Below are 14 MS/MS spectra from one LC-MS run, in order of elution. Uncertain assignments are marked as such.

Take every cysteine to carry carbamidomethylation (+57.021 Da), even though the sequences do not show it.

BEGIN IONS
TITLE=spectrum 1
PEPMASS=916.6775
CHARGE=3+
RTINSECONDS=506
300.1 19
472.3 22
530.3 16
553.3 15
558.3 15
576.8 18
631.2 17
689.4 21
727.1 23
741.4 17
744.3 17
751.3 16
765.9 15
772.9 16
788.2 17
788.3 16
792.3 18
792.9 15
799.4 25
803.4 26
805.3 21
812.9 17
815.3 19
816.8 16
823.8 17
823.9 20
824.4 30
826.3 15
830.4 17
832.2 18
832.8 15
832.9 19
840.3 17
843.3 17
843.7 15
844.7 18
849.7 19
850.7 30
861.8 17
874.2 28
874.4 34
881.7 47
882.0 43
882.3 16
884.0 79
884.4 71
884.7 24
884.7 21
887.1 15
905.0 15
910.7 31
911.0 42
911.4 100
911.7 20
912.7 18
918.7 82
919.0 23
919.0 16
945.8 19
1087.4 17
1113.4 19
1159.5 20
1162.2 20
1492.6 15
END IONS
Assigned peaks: 874.4 [y8] | 945.8 [y17++] | 472.3 [b4] | 805.3 [b21+++] | 843.7 [b22+++] | 881.7 [b23+++] | 884.0 [precursor-H3PO4+++]
Top hit: IKDDEKEAEEGEDDRDS(+79.97)ANGEDDS, long shot, 30%; alternatively IKDDEKEAEEGEDDRDSANGEDDS(+79.97), long shot, 10%

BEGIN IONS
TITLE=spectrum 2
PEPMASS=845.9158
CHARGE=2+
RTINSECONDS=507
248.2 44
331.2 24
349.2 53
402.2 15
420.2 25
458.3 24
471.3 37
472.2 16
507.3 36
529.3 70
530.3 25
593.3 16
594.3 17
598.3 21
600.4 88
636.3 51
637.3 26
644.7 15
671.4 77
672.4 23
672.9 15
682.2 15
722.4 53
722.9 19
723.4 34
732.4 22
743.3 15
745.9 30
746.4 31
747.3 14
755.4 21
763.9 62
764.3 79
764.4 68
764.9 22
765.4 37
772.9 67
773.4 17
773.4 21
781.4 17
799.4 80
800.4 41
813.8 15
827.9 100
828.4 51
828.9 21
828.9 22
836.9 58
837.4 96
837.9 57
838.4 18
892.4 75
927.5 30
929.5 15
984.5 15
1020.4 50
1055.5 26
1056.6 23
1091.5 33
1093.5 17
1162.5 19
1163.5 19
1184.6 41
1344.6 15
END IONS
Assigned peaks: 248.2 [y2] | 349.2 [y3] | 420.2 [y4] | 507.3 [y5] | 636.3 [y6] | 764.3 [y7] | 892.4 [y8] | 1020.4 [y9] | 1091.5 [y10] | 1162.5 [y11] | 745.9 [y14++] | 458.3 [b4] | 529.3 [b5] | 600.4 [b6] | 671.4 [b7] | 799.4 [b8] | 927.5 [b9] | 1055.5 [b10] | 1184.6 [b11] | 722.4 [b14++] | 772.9 [b15++] | 331.2 [y3-H2O] | 402.2 [y4-H2O] | 1344.6 [y13-H2O] | 781.4 [b8-H2O] | 836.9 [precursor-H2O++] | 530.3 [b5 isotope] | 637.3 [y6 isotope] | 672.4 [b7 isotope] | 800.4 [b8 isotope]
Top hit: TVKEAAAQQQESATTQ, near certain, 99%
Mods: none
Calculated monoisotopic mass: 1689.8170 Da
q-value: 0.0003
Order not shown by the fragments: T1-V2, K3-E4

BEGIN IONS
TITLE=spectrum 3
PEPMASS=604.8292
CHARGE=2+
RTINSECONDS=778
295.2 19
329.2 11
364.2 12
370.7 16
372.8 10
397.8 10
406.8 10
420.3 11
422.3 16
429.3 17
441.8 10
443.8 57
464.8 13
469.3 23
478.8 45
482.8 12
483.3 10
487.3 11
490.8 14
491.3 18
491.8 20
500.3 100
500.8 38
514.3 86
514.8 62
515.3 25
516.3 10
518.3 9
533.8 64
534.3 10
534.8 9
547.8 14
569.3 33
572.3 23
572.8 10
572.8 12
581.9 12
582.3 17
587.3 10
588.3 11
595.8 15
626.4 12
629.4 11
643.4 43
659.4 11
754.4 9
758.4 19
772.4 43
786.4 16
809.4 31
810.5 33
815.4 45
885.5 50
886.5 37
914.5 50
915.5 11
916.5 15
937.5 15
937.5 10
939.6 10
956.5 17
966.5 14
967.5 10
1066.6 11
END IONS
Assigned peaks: 295.2 [y2] | 809.4 [y7] | 937.5 [y8] | 469.3 [y8++] | 1066.6 [y9] | 533.8 [y9++] | 569.3 [y10++] | 629.4 [b6] | 758.4 [b7] | 815.4 [b8] | 914.5 [b9] | 514.3 [b10++] | 483.3 [b5-H2O] | 595.8 [precursor-H2O++] | 915.5 [b9 isotope]
Top hit: AAEKTKEGVLY, near certain, 99%
Mods: none
Calculated monoisotopic mass: 1207.6449 Da
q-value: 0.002
Order not shown by the fragments: T5-K6

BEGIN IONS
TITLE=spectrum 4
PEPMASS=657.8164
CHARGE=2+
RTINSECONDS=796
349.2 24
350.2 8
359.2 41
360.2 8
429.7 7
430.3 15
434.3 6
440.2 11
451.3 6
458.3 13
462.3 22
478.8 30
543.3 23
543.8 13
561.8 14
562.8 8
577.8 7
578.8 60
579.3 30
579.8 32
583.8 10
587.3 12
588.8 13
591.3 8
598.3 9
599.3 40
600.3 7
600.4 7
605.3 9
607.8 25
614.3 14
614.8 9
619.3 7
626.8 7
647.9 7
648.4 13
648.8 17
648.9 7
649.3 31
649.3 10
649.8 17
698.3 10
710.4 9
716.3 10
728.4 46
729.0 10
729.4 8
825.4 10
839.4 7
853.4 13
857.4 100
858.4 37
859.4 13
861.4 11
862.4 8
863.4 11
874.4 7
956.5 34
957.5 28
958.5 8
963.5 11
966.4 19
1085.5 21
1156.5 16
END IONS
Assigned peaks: 349.2 [y3] | 462.3 [y4] | 599.3 [y5] | 728.4 [y6] | 857.4 [y7] | 956.5 [y8] | 478.8 [y8++] | 1085.5 [y9] | 543.3 [y9++] | 1156.5 [y10] | 578.8 [y10++] | 614.3 [y11++] | 359.2 [b4] | 458.3 [b5] | 587.3 [b6] | 716.3 [b7] | 853.4 [b8] | 966.4 [b9] | 561.8 [b10++] | 710.4 [y6-H2O] | 839.4 [y7-H2O] | 440.2 [b5-H2O] | 698.3 [b7-H2O] | 430.3 [a5] | 825.4 [a8] | 605.3 [b11++ or y11-H2O++] | 648.8 [precursor-H2O++] | 350.2 [y3 isotope] | 360.2 [b4 isotope] | 600.3 [y5 isotope] | 858.4 [y7 isotope]
Top hit: SAAEVEEHLRSS, near certain, 99%
Mods: none
Calculated monoisotopic mass: 1313.6212 Da
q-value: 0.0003
Order not shown by the fragments: none

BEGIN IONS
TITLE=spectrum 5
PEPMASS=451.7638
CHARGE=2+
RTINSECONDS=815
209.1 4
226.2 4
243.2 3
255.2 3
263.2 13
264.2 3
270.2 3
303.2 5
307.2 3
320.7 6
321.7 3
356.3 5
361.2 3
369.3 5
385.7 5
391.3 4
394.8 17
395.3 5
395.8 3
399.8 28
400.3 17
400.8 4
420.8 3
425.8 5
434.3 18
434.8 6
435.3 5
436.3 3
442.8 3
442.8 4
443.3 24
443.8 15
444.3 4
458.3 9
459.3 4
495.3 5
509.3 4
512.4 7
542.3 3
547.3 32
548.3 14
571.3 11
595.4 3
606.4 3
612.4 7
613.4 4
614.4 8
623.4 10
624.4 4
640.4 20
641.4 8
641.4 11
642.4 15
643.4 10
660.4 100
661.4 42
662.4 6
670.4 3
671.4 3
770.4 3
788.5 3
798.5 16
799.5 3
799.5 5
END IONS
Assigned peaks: 263.2 [y2] | 391.3 [y3] | 547.3 [y4] | 660.4 [y5] | 788.5 [y6] | 394.8 [y6++] | 243.2 [b2] | 356.3 [b3] | 512.4 [b4] | 640.4 [b5] | 642.4 [y5-H2O] | 226.2 [b2-NH3] | 495.3 [b4-NH3] | 623.4 [b5-NH3] | 612.4 [a5] | 548.3 [y4 isotope] | 624.4 [b5-NH3 isotope] | 641.4 [b5 isotope] | 661.4 [y5 isotope]
Top hit: NKLRQPF, near certain, 99%
Mods: none
Calculated monoisotopic mass: 901.5134 Da
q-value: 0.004
Order not shown by the fragments: P6-F7

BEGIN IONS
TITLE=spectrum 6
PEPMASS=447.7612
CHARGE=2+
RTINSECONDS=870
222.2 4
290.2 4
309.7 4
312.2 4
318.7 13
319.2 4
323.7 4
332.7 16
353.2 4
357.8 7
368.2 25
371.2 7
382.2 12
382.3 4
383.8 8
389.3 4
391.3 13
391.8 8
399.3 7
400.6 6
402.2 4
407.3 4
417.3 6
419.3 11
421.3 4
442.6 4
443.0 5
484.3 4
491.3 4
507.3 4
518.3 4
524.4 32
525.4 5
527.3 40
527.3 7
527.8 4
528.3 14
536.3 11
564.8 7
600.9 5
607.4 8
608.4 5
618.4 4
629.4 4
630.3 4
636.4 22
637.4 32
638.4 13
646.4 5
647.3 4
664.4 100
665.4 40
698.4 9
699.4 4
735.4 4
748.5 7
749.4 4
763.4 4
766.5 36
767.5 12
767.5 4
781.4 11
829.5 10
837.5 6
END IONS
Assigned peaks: 368.2 [y3] | 524.4 [y4] | 637.4 [y5] | 766.5 [y6] | 837.5 [y7] | 419.3 [y7++] | 371.2 [b4] | 527.3 [b5] | 664.4 [b6] | 332.7 [b6++] | 763.4 [b7] | 382.2 [b7++] | 507.3 [y4-NH3] | 748.5 [y6-H2O] | 353.2 [b4-H2O] | 646.4 [b6-H2O] | 636.4 [a6] | 735.4 [a7] | 525.4 [y4 isotope] | 638.4 [y5 isotope] | 665.4 [b6 isotope] | 767.5 [y6 isotope]
Top hit: GAEIRHVL, toss-up, 50%; alternatively GAELRHVL, toss-up, 50%

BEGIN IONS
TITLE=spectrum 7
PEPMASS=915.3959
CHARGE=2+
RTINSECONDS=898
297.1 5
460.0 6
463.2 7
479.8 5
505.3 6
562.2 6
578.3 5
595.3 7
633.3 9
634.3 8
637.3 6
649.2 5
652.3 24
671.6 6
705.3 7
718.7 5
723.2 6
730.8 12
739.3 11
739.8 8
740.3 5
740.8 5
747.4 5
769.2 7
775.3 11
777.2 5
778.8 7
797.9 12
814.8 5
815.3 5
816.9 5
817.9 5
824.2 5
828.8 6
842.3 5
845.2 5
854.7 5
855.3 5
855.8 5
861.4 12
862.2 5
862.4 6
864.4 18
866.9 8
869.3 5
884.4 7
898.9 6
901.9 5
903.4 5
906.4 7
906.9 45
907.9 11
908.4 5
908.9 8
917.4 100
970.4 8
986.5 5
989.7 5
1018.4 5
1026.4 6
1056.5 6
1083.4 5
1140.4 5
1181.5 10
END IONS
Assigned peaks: 595.3 [y6] | 652.3 [y7] | 815.3 [y8] | 1026.4 [y11] | 1083.4 [y12] | 1140.4 [y13] | 633.3 [b7] | 747.4 [b9] | 861.4 [b11] | 739.3 [b17++] | 463.2 [y5-H2O] | 578.3 [y6-NH3] | 855.3 [y9-NH3] | 906.9 [precursor-H2O++]
Top hit: GGGR(+28.03)GGYGGGGPGYGNQGGGY, likely, 80%

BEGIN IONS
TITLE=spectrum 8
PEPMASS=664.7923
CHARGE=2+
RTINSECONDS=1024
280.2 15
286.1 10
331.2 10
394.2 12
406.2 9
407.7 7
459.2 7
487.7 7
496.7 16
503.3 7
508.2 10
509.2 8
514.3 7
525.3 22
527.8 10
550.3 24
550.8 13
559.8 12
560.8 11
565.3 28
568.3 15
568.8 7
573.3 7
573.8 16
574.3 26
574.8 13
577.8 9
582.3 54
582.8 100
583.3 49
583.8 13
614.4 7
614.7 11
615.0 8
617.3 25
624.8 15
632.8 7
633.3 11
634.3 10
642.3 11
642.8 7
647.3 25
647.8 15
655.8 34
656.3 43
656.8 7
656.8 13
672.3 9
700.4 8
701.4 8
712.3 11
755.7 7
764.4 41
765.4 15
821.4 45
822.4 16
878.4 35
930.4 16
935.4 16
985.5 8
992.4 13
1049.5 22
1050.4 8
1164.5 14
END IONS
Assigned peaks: 280.2 [y2] | 394.2 [y4] | 508.2 [y6] | 565.3 [y7] | 712.3 [y8] | 503.3 [b5] | 617.3 [b6] | 764.4 [b7] | 821.4 [b8] | 878.4 [b9] | 935.4 [b10] | 992.4 [b11] | 496.7 [b11++] | 1049.5 [b12] | 525.3 [b12++] | 582.3 [b13++] | 655.8 [precursor-H2O++] | 765.4 [b7 isotope] | 822.4 [b8 isotope] | 1050.4 [b12 isotope]
Top hit: M(+15.99)GR(+28.03)GGNFGGGGGNF, very likely, 85%
Mods: oxidation on M1 and dimethylation on R3
Calculated monoisotopic mass: 1327.5728 Da
Order not shown by the fragments: M1-G5

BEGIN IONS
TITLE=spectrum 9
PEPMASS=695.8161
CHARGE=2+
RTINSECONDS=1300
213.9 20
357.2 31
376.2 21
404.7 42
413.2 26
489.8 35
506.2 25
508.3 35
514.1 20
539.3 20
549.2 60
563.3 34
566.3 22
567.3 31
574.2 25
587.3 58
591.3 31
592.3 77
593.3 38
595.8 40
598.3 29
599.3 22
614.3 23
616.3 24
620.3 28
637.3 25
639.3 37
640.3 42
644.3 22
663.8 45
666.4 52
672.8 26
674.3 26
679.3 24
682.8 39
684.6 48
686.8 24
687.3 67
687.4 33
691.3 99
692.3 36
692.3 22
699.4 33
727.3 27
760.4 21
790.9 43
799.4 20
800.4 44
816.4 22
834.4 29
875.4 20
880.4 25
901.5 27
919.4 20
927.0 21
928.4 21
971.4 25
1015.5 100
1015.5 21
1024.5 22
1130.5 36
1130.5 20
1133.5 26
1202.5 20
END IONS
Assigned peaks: 592.3 [y5] | 691.3 [y6] | 1015.5 [y9] | 508.3 [y9++] | 1130.5 [y10] | 639.3 [y11++] | 376.2 [b3] | 587.3 [b5] | 799.4 [b7] | 574.2 [y5-H2O] | 901.5 [y8-NH3] | 686.8 [precursor-H2O++] | 593.3 [y5 isotope] | 692.3 [y6 isotope]
Top hit: IM(+15.99)DPNIVGSEHY, near certain, 99%
Mods: oxidation on M2
Calculated monoisotopic mass: 1389.6235 Da
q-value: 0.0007
Order not shown by the fragments: P4-N5, G8-Y12

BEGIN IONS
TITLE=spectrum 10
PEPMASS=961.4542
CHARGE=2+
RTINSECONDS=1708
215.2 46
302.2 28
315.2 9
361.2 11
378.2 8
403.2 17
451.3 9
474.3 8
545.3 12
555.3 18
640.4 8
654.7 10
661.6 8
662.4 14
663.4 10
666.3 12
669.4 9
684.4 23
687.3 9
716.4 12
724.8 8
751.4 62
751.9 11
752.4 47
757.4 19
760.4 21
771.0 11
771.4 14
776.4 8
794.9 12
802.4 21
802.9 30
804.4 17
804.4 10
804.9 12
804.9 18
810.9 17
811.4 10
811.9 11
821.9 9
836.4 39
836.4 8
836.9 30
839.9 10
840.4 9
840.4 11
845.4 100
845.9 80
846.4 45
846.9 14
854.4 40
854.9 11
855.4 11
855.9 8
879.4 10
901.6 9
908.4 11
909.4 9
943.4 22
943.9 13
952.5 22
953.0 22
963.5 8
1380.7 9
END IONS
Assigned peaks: 215.2 [y2] | 302.2 [y3] | 403.2 [y4] | 474.3 [y5] | 662.4 [y7] | 555.3 [b5] | 684.4 [b6] | 771.4 [b7] | 854.4 [b16++] | 666.3 [b6-H2O] | 315.2 [a3] | 952.5 [precursor-H2O++]
Top hit: RADLVESLCSESTATSPV, very likely, 90%
Mods: only the fixed ones
Calculated monoisotopic mass: 1920.9099 Da
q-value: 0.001
Order not shown by the fragments: R1-V5, L8-E11, S12-T13, P17-V18

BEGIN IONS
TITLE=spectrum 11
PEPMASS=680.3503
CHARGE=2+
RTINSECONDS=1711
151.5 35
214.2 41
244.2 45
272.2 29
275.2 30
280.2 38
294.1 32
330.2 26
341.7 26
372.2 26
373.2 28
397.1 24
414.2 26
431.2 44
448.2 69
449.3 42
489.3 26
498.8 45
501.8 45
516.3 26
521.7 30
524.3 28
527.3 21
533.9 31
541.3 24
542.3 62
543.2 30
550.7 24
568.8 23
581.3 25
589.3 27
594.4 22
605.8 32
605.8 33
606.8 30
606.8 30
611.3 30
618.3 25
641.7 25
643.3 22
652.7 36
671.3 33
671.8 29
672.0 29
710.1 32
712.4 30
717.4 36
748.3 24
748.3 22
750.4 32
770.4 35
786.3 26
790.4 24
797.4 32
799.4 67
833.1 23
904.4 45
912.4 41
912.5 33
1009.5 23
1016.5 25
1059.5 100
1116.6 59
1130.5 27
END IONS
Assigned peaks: 244.2 [y2] | 448.2 [y4] | 1059.5 [y10] | 594.4 [y11++] | 372.2 [b4] | 542.3 [b6] | 799.4 [b8] | 912.4 [b9] | 1116.6 [b11] | 524.3 [b6-H2O] | 543.2 [b6 isotope]
Top hit: DGKAVAEQLFGPQ, near certain, 99%
Mods: none
Calculated monoisotopic mass: 1358.6830 Da
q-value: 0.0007
Order not shown by the fragments: D1-G2, V5-A6, E7-Q8, F10-G11, P12-Q13

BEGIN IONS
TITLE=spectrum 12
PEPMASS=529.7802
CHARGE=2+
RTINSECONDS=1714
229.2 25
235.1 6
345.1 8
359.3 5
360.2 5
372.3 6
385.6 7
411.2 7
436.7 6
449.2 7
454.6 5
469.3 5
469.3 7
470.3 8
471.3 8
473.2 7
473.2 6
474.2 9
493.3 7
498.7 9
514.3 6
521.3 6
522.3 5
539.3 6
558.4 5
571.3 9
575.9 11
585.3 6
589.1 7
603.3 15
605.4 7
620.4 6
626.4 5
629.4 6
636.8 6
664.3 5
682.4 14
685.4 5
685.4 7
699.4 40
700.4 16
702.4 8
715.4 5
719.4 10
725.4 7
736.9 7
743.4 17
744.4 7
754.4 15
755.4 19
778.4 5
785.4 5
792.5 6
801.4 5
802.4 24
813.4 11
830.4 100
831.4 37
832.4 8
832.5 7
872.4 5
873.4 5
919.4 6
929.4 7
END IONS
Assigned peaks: 229.2 [y2] | 360.2 [y3] | 474.2 [y4] | 702.4 [y6] | 831.4 [y7] | 470.3 [b4] | 585.3 [b5] | 699.4 [b6] | 830.4 [b7] | 571.3 [y5-H2O] | 685.4 [y6-NH3] | 682.4 [b6-NH3] | 802.4 [a7] | 813.4 [b7-NH3 or y7-H2O] | 700.4 [b6 isotope] | 832.4 [y7 isotope]
Top hit: KVELDNMPL, near certain, 99%
Mods: none
Calculated monoisotopic mass: 1057.5478 Da
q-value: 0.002
Order not shown by the fragments: K1-V2, P8-L9

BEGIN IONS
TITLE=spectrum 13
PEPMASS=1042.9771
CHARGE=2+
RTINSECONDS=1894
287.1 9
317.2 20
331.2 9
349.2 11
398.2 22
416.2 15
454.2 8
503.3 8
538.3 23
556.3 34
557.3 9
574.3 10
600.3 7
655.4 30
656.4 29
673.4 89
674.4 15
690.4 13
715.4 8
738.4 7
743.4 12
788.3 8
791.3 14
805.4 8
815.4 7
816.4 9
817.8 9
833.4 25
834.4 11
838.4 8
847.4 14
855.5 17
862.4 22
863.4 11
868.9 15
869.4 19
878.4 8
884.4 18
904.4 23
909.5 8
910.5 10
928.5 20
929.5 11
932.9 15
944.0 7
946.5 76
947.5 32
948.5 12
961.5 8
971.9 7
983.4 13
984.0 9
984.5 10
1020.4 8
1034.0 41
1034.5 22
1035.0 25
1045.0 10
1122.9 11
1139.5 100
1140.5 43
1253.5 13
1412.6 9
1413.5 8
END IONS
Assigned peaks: 349.2 [y4] | 884.4 [y9] | 1139.5 [y12] | 1412.6 [y14] | 317.2 [b3] | 416.2 [b4] | 503.3 [b5] | 574.3 [b6] | 673.4 [b7] | 833.4 [b8] | 946.5 [b9] | 331.2 [y4-H2O] | 398.2 [b4-H2O] | 556.3 [b6-H2O] | 655.4 [b7-H2O] | 815.4 [b8-H2O] | 816.4 [b8-NH3] | 928.5 [b9-H2O] | 805.4 [a8] | 1034.0 [precursor-H2O++] | 674.4 [b7 isotope] | 834.4 [b8 isotope] | 947.5 [b9 isotope] | 1140.5 [y12 isotope] | 1413.5 [y14 isotope]
Top hit: SQTVSAVCLPSASDDFAAGTT, very likely, 90%
Mods: only the fixed ones
Calculated monoisotopic mass: 2083.9368 Da
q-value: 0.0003
Order not shown by the fragments: S1-T3, P10-A12, S13-A17, A18-T21

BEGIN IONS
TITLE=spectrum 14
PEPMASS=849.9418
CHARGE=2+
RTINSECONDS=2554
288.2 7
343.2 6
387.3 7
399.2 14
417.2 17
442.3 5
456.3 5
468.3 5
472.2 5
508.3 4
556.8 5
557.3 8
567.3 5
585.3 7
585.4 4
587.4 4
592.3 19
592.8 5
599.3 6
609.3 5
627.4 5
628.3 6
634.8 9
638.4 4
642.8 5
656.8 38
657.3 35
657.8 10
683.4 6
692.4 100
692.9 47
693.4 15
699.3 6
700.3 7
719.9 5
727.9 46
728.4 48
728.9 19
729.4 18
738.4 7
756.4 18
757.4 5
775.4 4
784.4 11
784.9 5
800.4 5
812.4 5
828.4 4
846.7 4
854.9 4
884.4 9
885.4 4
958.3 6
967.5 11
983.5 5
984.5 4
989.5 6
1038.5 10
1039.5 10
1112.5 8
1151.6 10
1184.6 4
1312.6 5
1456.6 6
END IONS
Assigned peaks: 387.3 [y4] | 587.4 [y6] | 288.2 [b3] | 417.2 [b4] | 627.4 [b6] | 756.4 [b7] | 884.4 [b8] | 983.5 [b9] | 1112.5 [b10] | 1312.6 [b12] | 399.2 [b4-H2O] | 609.3 [b6-H2O] | 738.4 [b7-H2O] | 599.3 [a6] | 728.4 [a7] | 757.4 [b7 isotope] | 885.4 [b8 isotope]
Top hit: SVTEPLEQVEAEAALL, very likely, 90%
Mods: none
Calculated monoisotopic mass: 1697.8723 Da
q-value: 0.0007
Order not shown by the fragments: S1-T3, P5-L6, A11-E12, A13-L16

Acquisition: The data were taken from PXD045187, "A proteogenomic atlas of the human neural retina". The sample is from Homo sapiens. Conditions of this sample: material: neural retina; clinical group: healthy (no visual impairment). Proteins were digested with chymotrypsin. Spectra from timsTOF Pro 2. Fragment m/z values are accurate only to about 0.5.